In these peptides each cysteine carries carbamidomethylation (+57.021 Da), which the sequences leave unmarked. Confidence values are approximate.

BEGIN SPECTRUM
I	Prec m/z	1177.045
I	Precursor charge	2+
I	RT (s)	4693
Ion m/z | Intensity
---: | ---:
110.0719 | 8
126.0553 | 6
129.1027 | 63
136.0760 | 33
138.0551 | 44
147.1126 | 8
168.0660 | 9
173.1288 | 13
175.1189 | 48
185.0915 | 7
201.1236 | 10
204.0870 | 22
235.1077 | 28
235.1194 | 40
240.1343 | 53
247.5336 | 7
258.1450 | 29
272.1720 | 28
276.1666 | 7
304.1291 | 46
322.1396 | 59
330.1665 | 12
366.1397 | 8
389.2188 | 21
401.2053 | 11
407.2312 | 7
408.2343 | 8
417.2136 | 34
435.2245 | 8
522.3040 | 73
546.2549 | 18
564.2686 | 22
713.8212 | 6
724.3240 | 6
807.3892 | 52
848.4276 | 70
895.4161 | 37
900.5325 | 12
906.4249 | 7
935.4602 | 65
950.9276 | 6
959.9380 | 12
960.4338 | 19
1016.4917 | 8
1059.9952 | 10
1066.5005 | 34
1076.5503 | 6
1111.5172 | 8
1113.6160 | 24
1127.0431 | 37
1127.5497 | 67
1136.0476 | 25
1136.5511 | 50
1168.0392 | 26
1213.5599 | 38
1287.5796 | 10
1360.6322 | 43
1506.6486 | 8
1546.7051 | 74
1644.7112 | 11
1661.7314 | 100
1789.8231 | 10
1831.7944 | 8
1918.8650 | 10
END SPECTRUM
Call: YASIEKN(+0.98)GEFFMSPNDFVTR - almost certain, 99%
Modified residues: deamidation on N7
Monoisotopic mass: 2352.0732 Da
Bonds covered: 14 of 19
Protein match: Electrogenic aspartate/glutamate antiporter SLC25A13, mitochondrial (SLC25A13, Q9UJS0)
Protein positions: 24-43
Species: Homo sapiens
Order taken from the database: Y1-A2, G8-E9, P14-D16, F17-V18
Identified fragments: 1661.7314 y14, 1546.7051 y13, 522.3040 y4, 848.4276 y7, 935.4602 y8, 322.1396 b3, 240.1343 internal EK-H2O, 807.3892 b7, 175.1189 y1, 304.1291 b3-H2O, 1360.6322 y11, 1213.5599 y10, 895.4161 y15++, 1066.5005 y9, 417.2136 b4-H2O, 136.0760 Imm-Y, 258.1450 internal EK, 235.1077 b2, 1168.0392 p-H2O++, 564.2686 b5, 960.4338 y16++ isotope, 546.2549 b5-H2O, 173.1288 internal SI-CO, 959.9380 y16++, 330.1665 internal SIE, 401.2053 internal ASIE, 1644.7112 y14-NH3, 1918.8650 y16, 1789.8231 y15, 1287.5796 b11, 201.1236 internal SI, 1059.9952 y18++, 435.2245 b4, 1831.7944 b16, 185.0915 internal SP, 276.1666 y2, 407.2312 a4, 950.9276 y16-H2O++

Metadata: The analysed material came from Homo sapiens. The sample: material: kidney tissue; method: LC-MS/MS, Q Exactive HF. Cleavage enzyme: trypsin. The experiment used HCD for fragmentation.